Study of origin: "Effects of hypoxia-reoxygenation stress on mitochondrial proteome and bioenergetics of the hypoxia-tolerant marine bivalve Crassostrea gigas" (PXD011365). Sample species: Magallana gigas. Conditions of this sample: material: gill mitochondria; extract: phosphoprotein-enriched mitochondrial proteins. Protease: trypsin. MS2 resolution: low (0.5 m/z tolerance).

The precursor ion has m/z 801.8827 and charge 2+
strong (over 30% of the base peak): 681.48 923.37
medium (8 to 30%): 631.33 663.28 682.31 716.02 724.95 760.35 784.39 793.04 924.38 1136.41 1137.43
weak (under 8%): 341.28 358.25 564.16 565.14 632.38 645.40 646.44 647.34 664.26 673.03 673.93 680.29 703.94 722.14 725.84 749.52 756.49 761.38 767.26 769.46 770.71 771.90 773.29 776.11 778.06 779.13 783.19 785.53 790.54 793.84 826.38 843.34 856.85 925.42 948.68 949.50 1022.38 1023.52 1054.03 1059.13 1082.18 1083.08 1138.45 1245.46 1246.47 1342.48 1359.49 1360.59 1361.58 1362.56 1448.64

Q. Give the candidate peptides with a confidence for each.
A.
- GPSPQNVYEC[+57.0215]INPK: 0.99

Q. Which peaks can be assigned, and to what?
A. 358.25: y3 | 631.33: y5 | 760.35: y6 | 923.37: y7 | 1022.38: y8 | 1136.41: y9 | 1361.58: y11 | 681.48: y11(2+) | 1448.64: y12 | 724.95: y12(2+) | 680.29: b7 | 843.34: b8 | 1245.46: b11 | 1359.49: b12 | 716.02: y12-H2O(2+) | 564.16: b6-NH3 | 663.28: b7-NH3 | 826.38: b8-NH3 | 1342.48: b12-NH3 | 793.04: precursor-H2O(2+) | 565.14: b6-NH3 13C | 632.38: y5 13C | 664.26: b7-NH3 13C | 761.38: y6 13C | 924.38: y7 13C | 1023.52: y8 13C | 1137.43: y9 13C | 1360.59: b12 13C | 1362.56: y11 13C

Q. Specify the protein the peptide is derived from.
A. Copine-8 (CGI_10026413, K1RJI9), residues 247 to 260 (not unique: other genes encoding it, 1).

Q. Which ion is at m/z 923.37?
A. m/z 923.37 is y7: the last 7 residues (YECINPK), charge 1+.